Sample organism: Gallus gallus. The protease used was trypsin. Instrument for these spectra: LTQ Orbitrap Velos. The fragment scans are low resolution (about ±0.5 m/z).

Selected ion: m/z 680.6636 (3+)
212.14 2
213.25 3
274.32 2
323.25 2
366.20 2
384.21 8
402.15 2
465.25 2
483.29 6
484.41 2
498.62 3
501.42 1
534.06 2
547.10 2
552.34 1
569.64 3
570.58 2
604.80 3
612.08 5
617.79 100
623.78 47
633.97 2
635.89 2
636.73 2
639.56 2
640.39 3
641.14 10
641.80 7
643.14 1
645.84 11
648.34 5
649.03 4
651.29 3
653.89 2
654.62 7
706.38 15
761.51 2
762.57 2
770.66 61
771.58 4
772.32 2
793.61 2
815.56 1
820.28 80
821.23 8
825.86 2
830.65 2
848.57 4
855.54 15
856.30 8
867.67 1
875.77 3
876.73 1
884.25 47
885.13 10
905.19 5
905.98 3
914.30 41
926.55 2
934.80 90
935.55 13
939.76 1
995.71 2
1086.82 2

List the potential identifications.
TATGAVEDSAAAFGNSWKTR
Posterior probability: 99%

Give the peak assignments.
b3 at 274.32; b5-H2O at 384.21; b5 at 402.15; b6-H2O at 483.29; b6-H2O 13C at 484.41; y10(2+) at 569.64; y11(2+) at 604.80; y18(3+) at 623.78; y19-H2O(3+) at 641.14; y12(2+) at 648.34; y14(2+) at 770.66; y15(2+) at 820.28; y7 at 848.57; y16(2+) at 855.54; y17(2+) at 884.25; y18(2+) at 934.80